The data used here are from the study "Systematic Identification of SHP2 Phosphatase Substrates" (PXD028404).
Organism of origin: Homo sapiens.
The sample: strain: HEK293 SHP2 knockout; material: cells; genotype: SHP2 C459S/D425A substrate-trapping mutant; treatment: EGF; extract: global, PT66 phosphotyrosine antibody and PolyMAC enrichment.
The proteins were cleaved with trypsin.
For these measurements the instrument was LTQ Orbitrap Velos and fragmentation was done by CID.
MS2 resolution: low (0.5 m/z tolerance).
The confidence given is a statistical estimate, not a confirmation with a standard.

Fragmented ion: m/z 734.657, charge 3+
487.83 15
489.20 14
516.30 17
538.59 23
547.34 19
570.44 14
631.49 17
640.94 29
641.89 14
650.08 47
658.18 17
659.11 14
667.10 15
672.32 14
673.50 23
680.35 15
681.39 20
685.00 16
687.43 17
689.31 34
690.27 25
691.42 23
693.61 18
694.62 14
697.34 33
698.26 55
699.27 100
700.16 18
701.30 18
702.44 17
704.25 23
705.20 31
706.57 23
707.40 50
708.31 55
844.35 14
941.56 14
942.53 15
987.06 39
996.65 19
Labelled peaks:
  489.20 y(3)
  487.83 y(7)^2
  631.49 y(10)^2
  667.10 y(11)^2
  844.35 y(14)^2
  516.30 b(5)
  941.56 b(9)
First choice: LVGMDPEQASVTNQNEY[+79.9663]AR
Estimated confidence: 0.75
Could also be: LVGMDPEQASVT[+79.9663]NQNEYAR - 0.10; LVGMDPEQAS[+79.9663]VTNQNEYAR - 0.05
The doubt is over which residue is modified.
Taxon: Homo sapiens